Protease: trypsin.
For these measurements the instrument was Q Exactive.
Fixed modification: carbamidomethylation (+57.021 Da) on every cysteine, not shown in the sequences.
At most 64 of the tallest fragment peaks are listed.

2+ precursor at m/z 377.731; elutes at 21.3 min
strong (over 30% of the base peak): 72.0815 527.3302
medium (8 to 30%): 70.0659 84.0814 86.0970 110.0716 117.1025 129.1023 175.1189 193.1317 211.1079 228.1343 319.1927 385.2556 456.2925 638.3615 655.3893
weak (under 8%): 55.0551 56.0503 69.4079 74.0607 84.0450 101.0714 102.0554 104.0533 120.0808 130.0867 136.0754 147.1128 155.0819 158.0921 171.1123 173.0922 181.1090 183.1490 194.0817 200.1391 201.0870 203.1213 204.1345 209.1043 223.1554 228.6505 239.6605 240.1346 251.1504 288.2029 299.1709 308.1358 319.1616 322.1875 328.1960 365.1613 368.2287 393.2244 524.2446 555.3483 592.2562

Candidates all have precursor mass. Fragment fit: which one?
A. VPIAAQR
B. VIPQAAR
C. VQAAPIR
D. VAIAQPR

C = VQAAPIR.

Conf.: 99%
What each peak is: 72.0815 imm V | 527.3302 y5 | 86.0970 imm L/I | 228.1343 b2 | 175.1189 y1 | 211.1079 b2-NH3 | 385.2556 y3 | 456.2925 y4 | 70.0659 imm P | 638.3615 y6-NH3 | 655.3893 y6 | 368.2287 y3-NH3 | 299.1709 b3 | 84.0450 imm Q-NH3 | 200.1391 a2 | 228.6505 y4(2+) | 101.0714 imm Q | 288.2029 y2 | 158.0921 y1-NH3 | 328.1960 y6(2+) | 240.1346 int. AAP